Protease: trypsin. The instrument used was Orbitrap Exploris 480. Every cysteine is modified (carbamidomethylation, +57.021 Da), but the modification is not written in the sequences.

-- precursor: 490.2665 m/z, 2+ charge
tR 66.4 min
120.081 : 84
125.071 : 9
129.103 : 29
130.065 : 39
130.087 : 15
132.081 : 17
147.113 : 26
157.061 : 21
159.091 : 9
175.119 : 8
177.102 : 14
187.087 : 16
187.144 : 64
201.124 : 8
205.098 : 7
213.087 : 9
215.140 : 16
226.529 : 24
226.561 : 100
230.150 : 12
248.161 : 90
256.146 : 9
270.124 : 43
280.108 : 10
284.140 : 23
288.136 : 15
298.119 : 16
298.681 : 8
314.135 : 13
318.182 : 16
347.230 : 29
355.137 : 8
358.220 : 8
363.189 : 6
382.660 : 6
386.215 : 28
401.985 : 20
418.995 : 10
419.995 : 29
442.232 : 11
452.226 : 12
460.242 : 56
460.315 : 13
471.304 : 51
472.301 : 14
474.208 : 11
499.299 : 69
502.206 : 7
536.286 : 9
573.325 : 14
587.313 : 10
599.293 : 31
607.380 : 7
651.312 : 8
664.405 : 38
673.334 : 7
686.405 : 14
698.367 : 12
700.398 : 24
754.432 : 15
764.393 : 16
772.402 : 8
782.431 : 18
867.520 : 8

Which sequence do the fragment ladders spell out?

The precursor, m/z 490.2665 with charge state 2+, has neutral mass 978.518 Da.

The y ladder begins at 19.018 (water plus a proton) and is read from the C-terminus:
y1 147.113: +128.095 = K
y2 248.161: +101.048 = T
y3 347.230: +99.069 = V
y4 460.315: +113.085 = L/I
y5 607.380: +147.065 = F
y6 664.405: +57.025 = G
What remains between the final y ion and the whole peptide (MH+)? 315.12 = tentatively E + W, order unknown

That gives <315.12>GFLVTK; these steps do not settle the rest. Read L as L or I.

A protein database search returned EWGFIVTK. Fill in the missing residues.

- EW: calculated 315.122, observed 315.12
The peptide's calculated mass is 978.517 Da.

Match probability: 0.99
Identified fragments:
ion	m/z
imm F	120.081
y1-H2O	129.103
y1-NH3	130.087
y1	147.113
imm W	159.091
y2-H2O	230.150
y2	248.161
a2	288.136
b2-H2O	298.119
internal-GFI	318.182
y3	347.230
b3-H2O	355.137
y4	460.315
b4-H2O	502.206
y5	607.380
y6	664.405
Further peaks fit a co-eluting peptide: RTGALPWLLPDTK (3+), giving y3 363.189, b4 386.215, y4 460.242, b5 499.299, y5 573.325, y6 686.405, b7 782.431